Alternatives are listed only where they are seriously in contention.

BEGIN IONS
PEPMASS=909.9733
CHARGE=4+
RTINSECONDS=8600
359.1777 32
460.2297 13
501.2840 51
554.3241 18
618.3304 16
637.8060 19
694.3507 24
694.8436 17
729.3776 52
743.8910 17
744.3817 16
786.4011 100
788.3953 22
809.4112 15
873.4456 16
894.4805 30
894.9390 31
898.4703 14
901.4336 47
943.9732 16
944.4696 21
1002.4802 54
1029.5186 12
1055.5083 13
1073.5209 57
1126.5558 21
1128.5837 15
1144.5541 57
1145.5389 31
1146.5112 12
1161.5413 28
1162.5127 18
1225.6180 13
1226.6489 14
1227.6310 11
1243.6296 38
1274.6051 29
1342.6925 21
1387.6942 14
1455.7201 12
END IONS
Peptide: FQSAAIGALQEASEAYLVGLFEDTNLC[+57.0215]AIHAK[+43.0058]R [30%]
Marked peaks: y18-NH3 2+ (1073.5209) | y20 3+ (788.3953) | y16 2+ M+1 (944.4696) | y4 (554.3241) | b6 (618.3304) | y16 2+ (943.9732) | y13 2+ (809.4112) | y10 (1226.6489) | y7 (898.4703) | y21 2+ (1225.6180)

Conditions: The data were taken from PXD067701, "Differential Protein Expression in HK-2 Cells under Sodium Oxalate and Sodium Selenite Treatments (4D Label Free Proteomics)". The sample material stems from Homo sapiens. Experimental condition: strain: HK-2; material: cells; treatment: sodium oxalate. Digestion: trypsin. Which instrument and fragmentation? Q Exactive and HCD.